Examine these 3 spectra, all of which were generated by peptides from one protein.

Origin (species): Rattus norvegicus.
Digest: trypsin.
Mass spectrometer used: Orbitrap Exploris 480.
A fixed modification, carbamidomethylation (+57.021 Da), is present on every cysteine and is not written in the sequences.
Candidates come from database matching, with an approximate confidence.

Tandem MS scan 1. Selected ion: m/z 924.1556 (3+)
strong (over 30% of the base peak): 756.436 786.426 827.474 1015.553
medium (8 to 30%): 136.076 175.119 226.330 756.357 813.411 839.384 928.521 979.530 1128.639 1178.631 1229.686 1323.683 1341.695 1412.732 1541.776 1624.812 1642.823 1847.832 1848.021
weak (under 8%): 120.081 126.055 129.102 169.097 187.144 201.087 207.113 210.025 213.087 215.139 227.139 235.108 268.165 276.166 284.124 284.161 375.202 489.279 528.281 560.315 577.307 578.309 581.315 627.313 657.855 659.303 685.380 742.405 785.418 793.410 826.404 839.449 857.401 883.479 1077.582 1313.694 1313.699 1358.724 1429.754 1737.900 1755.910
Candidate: RPLGNFTPPPTYAETLSTAPVASQVR
Confidence in the match: 99%
Assignments: 175.12 y1, 489.28 y4, 560.32 y5, 756.44 y7, 827.47 y8, 928.52 y9, 1015.55 y10, 1128.64 y11, 1229.69 y12, 1358.72 y13, 1429.75 y14, 685.38 b6, 786.43 b7, 883.48 b8, 1077.58 b10, 1178.63 b11, 1341.70 b12, 1412.73 b13, 1541.78 b14, 1642.82 b15, 1755.91 b16, 1323.68 b12-H2O, 1624.81 b15-H2O, 1737.90 b16-H2O, 1313.70 a12, 169.10 AP internal, 187.14 TL-CO internal, 201.09 AE internal, 207.11 YA-CO internal, 215.14 TL internal, 235.11 YA internal, 268.17 PLG internal, 627.31 PPPTYA internal, 659.30 PPTYAE internal, 120.08 immonium F, 136.08 immonium Y

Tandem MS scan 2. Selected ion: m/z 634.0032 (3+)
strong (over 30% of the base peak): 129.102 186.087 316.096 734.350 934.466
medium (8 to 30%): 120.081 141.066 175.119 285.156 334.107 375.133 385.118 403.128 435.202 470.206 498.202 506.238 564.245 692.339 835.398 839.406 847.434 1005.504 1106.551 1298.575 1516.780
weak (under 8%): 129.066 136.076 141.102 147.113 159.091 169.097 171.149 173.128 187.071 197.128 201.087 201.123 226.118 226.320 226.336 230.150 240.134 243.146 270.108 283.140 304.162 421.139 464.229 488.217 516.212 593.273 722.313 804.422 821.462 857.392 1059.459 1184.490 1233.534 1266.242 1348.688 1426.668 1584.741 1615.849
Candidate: GQVVPANKTGILEESMAR
Confidence in the match: 99%
Assignments: 175.12 y1, 464.23 y4, 593.27 y5, 722.31 y6, 835.40 y7, 1005.50 y9, 1106.55 y10, 1348.69 y12, 1516.78 y14, 1615.85 y15, 186.09 b2, 285.16 b3, 283.14 PAN internal
Likely co-fragmented peptide: EGM(+15.99)SIVEAMER (2+, m/z 634.29): 187.07 b2, 304.16 y2, 334.11 b3, 421.14 b4, 435.20 y3, 506.24 y4, 734.35 y6, 847.43 y7, 934.47 y8

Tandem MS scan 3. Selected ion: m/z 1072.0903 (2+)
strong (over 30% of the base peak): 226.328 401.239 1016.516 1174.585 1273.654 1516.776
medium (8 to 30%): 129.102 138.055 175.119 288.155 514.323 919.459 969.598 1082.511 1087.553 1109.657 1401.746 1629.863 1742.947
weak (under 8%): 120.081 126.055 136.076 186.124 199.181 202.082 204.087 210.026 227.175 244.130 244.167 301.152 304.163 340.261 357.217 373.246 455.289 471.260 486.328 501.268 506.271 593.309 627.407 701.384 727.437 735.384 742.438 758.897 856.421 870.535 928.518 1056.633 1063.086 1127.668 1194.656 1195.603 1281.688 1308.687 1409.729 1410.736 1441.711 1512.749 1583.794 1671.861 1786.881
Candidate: SSILLIDKVSAPPSAASPFSR
Confidence in the match: 99%
Assignments: 175.12 y1, 506.27 y4, 593.31 y5, 735.38 y7, 919.46 y9, 1016.52 y10, 1087.55 y11, 1174.59 y12, 1273.65 y13, 1401.75 y14, 701.38 y14^2+, 1516.78 y15, 758.90 y15^2+, 1629.86 y16, 1742.95 y17, 928.52 y18^2+, 288.16 b3, 401.24 b4, 514.32 b5, 627.41 b6, 742.44 b7, 870.54 b8, 969.60 b9, 1056.63 b10, 1127.67 b11, 1109.66 b11-H2O, 373.25 a4, 486.33 a5, 1063.09 p-H2O^2+, 199.18 IL-CO internal, 227.18 IL internal, 244.13 DK internal, 340.26 ILL internal, 455.29 LLID internal, 120.08 immonium F

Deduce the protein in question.
Synaptopodin (Synpo, Q9Z327).

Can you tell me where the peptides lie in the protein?
SSILLIDKVSAPPSAASPFSR (385-405), RPLGNFTPPPTYAETLSTAPVASQVR (543-568), GQVVPANKTGILEESMAR (589-606).

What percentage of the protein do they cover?
In residues: 65 of 931, or 7%.